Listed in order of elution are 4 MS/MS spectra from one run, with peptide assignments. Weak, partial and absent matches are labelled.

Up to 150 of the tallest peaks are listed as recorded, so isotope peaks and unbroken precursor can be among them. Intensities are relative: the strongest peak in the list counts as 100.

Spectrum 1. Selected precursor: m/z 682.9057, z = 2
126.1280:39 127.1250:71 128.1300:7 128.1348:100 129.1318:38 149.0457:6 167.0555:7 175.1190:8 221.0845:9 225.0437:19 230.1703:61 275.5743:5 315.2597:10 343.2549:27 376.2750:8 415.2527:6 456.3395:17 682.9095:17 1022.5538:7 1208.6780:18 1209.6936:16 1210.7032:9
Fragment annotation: no ion series assigned
Candidate: no reliable match
Neutral mass: 1363.797 Da

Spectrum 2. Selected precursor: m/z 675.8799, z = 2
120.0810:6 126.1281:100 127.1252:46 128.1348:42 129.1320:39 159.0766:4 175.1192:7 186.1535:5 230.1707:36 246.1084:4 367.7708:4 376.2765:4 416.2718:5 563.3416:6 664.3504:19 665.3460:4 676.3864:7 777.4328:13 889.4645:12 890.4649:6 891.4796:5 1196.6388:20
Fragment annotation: 175.1192 y1 +R, 664.3504 b4, 777.4328 b5 +L, 891.4796 b6 +N, 120.0810 imm. F, 230.1707 cleaved tag, 126.1281 reporter, 127.1252 reporter, 128.1348 reporter, 129.1320 reporter
Candidate: (+229.16)-FSAELNATIR - probable
Intensity explained: 79%
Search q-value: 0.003
Species: Danio rerio
Neutral mass: 1349.745 Da
Order not fixed by the main ion series: F1-E4, A7-I9

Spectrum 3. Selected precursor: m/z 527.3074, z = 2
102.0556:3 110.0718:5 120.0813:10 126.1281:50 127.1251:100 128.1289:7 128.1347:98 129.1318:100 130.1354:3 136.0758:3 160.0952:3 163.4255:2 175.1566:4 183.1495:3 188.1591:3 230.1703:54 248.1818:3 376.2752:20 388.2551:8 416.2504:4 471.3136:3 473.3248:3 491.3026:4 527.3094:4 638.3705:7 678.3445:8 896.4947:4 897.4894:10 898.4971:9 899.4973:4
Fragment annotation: no ion series assigned
Candidate: no peptide assigned
Neutral mass: 1052.600 Da

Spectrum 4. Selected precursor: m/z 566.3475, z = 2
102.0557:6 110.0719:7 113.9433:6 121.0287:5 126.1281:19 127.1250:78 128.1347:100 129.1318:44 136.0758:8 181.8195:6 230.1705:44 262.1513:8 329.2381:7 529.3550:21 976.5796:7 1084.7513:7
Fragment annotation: 262.1513 y2 +SR, 329.2381 b1 +(+229.16)-V, 529.3550 b3 +LS, 102.0557 imm. E, 230.1705 cleaved tag, 126.1281 reporter, 127.1250 reporter, 128.1347 reporter, 129.1318 reporter
Candidate: (+229.16)-VLSVLESR - uncertain
Neutral mass: 1130.680 Da

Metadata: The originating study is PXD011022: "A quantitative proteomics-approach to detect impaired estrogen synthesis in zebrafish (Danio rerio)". The biological material was derived from Danio rerio. Conditions of this sample: material: liver; time: 21 days exposure. Protease: trypsin. Measured on Q Exactive.